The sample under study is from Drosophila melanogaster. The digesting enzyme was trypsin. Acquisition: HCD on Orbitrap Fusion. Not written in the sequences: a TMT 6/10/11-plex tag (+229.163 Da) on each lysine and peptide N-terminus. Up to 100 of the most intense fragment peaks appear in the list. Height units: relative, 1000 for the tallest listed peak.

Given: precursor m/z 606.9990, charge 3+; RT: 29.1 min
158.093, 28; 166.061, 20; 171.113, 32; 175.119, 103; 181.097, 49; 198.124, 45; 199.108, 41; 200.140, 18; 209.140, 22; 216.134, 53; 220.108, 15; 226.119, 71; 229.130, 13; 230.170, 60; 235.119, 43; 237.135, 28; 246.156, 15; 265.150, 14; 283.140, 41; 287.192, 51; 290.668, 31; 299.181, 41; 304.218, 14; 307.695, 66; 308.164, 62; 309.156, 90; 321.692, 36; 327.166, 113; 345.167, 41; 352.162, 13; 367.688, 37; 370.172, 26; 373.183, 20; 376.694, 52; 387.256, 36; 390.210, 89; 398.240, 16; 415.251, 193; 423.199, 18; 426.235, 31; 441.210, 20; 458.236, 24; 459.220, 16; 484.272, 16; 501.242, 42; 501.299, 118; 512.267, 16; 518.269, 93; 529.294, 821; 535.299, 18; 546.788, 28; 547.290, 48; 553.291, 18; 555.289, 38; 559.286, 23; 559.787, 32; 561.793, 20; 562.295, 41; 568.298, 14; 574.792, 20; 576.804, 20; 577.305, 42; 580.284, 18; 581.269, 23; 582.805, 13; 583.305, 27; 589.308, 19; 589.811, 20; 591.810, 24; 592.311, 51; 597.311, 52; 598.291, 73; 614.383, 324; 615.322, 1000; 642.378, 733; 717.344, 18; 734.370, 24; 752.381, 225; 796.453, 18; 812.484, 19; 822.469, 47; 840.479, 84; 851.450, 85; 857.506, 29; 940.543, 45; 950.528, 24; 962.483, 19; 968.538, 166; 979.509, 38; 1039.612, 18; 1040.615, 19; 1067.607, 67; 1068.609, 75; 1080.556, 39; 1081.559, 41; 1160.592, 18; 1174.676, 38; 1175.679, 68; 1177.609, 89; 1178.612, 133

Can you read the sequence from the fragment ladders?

Precursor neutral mass is 1817.975 Da (m/z 606.9990, charge state 3+).

y ladder from the C-terminus, baseline water + proton = 19.018:
y1 175.119: +156.101 = R
y2 246.156: +71.037 = A
y4 390.210: +144.054 = a gap consistent with G + S
y5 518.269: +128.059 = Q
y6 615.322: +97.053 = P
y7 752.381: +137.059 = H
y8 851.450: +99.069 = V
y9 979.509: +128.059 = Q
y10 1080.556: +101.047 = T
y11 1177.609: +97.053 = P
Last y -> MH+ (whole peptide): 641.37 = an unread stretch

b ions: N-terminus first, starting mass one proton (1.007):
b1 287.192: +286.185 = G with the terminal +229.16
b2 415.251: +128.059 = Q
b3 529.294: +114.043 = N
b4 642.378: +113.084 = L/I
b6 840.479: +198.101 = a gap consistent with P + T
b7 968.538: +128.059 = Q
b8 1067.607: +99.069 = V

Sequence with mass gaps: GQNLPTQVHPQ<gap 144.054>AR. Any L could be I.

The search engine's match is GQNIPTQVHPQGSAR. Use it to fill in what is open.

GS weighs 144.053, for the gap of 144.054.
The whole peptide comes to 1817.970 Da, against 1817.975 measured.

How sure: 0.99
Fragment matches: y1 = 175.119; y2 = 246.156; y4 = 390.210; y5 = 518.269; y6 = 615.322; y6(2+) = 308.164; y7 = 752.381; y7(2+) = 376.694; y8 = 851.450; y9 = 979.509; y10 = 1080.556; y11 = 1177.609; y11(2+) = 589.308; b1 = 287.192; b2 = 415.251; b3 = 529.294; b4 = 642.378; b6 = 840.479; b7 = 968.538; b8 = 1067.607; y1-NH3 = 158.093; y2-NH3 = 229.130; y4-NH3 = 373.183; y5-NH3 = 501.242; y6-H2O = 597.311; y6-NH3 = 598.291; y7-H2O = 734.370; y7-H2O(2+) = 367.688; y9-NH3 = 962.483; y11-NH3 = 1160.592; b3-NH3 = 512.267; b6-H2O = 822.469; b7-H2O = 950.528; a2 = 387.256; a3 = 501.299; a4 = 614.383; a6 = 812.484; a7 = 940.543; a8 = 1039.612; int. PT-CO = 171.113; int. PT-H2O = 181.097; int. PQ-CO = 198.124; int. PT = 199.108; int. VH-CO = 209.140; int. PQ = 226.119; int. HP = 235.119; int. VH = 237.135; int. PQG = 283.140; int. PTQ-H2O = 309.156; int. PTQ = 327.166; int. PQGS = 370.172; int. NIPT = 426.235; int. PQGSA = 441.210; whole tag = 230.170; y11(2+)+i = 589.811; a8+i = 1040.615; b8+i = 1068.609; y10+i = 1081.559